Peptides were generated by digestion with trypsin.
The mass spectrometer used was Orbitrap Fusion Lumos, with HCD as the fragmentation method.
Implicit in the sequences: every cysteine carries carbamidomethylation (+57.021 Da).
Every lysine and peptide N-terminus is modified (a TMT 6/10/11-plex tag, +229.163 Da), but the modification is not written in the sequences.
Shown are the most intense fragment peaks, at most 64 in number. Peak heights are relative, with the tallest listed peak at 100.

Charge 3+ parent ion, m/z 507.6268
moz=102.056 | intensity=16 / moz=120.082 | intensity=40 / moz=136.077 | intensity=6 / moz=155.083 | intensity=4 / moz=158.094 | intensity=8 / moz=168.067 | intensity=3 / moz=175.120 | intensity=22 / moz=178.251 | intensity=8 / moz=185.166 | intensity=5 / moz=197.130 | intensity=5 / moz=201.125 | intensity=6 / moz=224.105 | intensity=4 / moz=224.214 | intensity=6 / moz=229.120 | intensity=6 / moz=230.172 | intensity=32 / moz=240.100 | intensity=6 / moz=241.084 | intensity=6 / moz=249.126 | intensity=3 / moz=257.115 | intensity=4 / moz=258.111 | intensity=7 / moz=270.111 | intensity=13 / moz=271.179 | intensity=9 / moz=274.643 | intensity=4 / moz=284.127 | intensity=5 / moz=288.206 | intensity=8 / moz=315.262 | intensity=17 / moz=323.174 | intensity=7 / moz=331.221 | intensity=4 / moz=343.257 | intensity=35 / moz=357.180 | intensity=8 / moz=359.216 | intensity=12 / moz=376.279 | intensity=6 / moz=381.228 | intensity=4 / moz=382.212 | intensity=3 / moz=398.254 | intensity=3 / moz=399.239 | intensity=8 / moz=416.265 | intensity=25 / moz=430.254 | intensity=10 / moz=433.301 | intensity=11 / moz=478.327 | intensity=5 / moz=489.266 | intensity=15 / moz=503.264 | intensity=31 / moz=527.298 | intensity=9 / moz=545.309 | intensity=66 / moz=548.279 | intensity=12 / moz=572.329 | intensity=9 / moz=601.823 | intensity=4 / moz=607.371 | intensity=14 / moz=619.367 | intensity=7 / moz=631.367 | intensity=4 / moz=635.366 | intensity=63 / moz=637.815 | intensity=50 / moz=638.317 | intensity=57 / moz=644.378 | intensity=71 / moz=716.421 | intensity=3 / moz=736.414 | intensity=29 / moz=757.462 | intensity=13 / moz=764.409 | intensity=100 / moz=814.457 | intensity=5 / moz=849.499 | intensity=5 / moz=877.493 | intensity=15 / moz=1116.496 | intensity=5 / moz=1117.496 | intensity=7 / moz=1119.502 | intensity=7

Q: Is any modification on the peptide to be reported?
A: No, there is none to report.

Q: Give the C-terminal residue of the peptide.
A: Arginine, written R.

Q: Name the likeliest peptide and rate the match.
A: IYEEIVEQIR
Chance of being right: 99%

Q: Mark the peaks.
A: 175.120 (y1), 288.206 (y2), 416.265 (y3), 545.309 (y4), 644.378 (y5), 757.462 (y6), 343.257 (b1), 635.366 (b3), 764.409 (b4), 877.493 (b5), 158.094 (y1-NH3), 271.179 (y2-NH3), 398.254 (y3-H2O), 399.239 (y3-NH3), 527.298 (y4-H2O), 315.262 (a1), 478.327 (a2), 607.371 (a3), 736.414 (a4), 849.499 (a5), 201.125 (internal-VE-CO), 229.120 (internal-VE), 240.100 (internal-EQ-H2O), 258.111 (internal-EQ), 357.180 (internal-VEQ), 102.056 (imm E), 136.077 (imm Y), 230.172 (cleaved tag)